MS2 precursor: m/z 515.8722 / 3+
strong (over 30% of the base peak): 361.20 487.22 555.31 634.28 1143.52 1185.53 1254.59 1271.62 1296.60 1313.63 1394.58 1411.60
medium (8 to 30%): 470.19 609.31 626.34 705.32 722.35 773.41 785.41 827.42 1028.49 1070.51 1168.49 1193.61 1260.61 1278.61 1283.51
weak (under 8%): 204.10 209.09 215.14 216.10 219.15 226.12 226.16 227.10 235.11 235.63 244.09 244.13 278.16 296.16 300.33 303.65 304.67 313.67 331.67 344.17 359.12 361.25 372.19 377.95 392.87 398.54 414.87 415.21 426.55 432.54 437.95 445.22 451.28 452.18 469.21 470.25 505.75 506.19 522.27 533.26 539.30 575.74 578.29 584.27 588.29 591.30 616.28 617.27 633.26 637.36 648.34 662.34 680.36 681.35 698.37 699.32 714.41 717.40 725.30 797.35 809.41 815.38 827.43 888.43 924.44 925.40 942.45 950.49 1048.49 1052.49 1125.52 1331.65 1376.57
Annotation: 361.20 -> y2 | 1168.49 -> y8 | 1283.51 -> y9 | 344.17 -> y2-NH3 | 1070.51 -> y8-H3PO4 | 575.74 -> y8-H2O 2+ | 1185.53 -> y9-H3PO4 | 633.26 -> y9-H2O 2+
Assignment: MMDKGVLS(+79.97)Y(+79.97)WR
Probability: 80%
Next best: -
Measured neutral mass: 1544.595 Da

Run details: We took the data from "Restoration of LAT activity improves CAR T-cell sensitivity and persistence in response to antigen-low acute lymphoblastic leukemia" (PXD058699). Sampled organism(s): Homo sapiens. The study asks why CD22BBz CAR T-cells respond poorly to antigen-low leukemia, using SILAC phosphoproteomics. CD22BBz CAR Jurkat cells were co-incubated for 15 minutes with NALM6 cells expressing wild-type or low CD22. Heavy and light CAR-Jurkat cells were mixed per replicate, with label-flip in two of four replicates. The protease used was trypsin. Spectra were acquired on Q Exactive HF-X. Multiply charged fragments may be listed at their singly charged m/z, since the data were charge-deconvoluted.